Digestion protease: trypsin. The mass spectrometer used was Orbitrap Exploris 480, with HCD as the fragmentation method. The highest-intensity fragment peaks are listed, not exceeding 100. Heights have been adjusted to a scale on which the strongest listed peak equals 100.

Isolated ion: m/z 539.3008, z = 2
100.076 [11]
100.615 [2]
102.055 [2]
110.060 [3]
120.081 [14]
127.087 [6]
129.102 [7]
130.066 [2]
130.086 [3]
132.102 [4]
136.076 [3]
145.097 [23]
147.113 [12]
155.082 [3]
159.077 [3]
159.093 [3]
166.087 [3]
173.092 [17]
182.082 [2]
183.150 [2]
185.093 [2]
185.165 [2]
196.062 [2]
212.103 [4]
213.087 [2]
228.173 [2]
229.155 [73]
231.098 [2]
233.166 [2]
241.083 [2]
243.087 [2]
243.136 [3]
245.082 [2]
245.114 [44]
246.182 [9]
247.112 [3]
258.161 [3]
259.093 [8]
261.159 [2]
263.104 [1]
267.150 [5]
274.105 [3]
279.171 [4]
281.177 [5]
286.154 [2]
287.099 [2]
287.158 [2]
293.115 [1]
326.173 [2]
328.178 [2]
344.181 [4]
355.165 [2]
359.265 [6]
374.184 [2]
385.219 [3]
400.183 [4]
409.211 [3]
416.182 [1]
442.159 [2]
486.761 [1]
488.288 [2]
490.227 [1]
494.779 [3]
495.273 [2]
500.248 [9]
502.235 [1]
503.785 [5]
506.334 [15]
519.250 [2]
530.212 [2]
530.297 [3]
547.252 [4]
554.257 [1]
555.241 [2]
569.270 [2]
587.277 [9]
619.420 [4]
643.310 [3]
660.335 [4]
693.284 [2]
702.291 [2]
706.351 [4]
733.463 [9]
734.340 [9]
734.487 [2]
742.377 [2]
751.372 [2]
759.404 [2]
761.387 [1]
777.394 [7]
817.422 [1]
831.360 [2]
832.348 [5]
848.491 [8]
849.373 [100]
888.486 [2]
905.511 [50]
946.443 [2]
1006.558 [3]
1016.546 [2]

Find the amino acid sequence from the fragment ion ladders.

The precursor has m/z 539.3008 and charge 2+, which gives a neutral mass of 1076.587 Da.

y ions: C-terminus first, starting mass water plus a proton (19.018):
y1 147.113: +128.095 = K
y2 246.182: +99.069 = V
y3 359.265: +113.083 = L/I
y4 506.334: +147.069 = F
y5 619.420: +113.086 = L/I
y6 733.463: +114.043 = N
y7 848.491: +115.028 = D
y8 905.511: +57.020 = G
y9 1006.558: +101.047 = T
The last y ion falls 71.04 short of MH+, which corresponds to A

The matched peptide reads ATGDNIFIVK and has a calculated mass of 1076.587 Da. The steps do not tell L from I, so the letters chosen there are not shown by the ladders.

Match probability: 0.99
Annotation:
immonium F: 120.081
y(1)-H2O: 129.102
y(1)-NH3: 130.086
a(2): 145.097
y(1): 147.113
b(2)-H2O: 155.082
int. TG: 159.077
b(2): 173.092
b(3)-H2O: 212.103
y(2)-H2O: 228.173
y(2)-NH3: 229.155
int. IF-CO: 233.166
y(2): 246.182
int. IF: 261.159
int. TGD: 274.105
int. GDN: 287.099
y(3): 359.265
int. GDNI: 400.183
b(5)-NH3: 442.159
int. NIFI: 488.288
int. DNIF: 490.227
y(9)-H2O²⁺: 494.779
y(9)-NH3²⁺: 495.273
y(9)²⁺: 503.785
y(4): 506.334
precursor-H2O²⁺: 530.297
b(6)-H2O: 554.257
b(6)-NH3: 555.241
y(5): 619.420
y(6): 733.463
y(7): 848.491
y(8)-NH3: 888.486
y(8): 905.511
y(9): 1006.558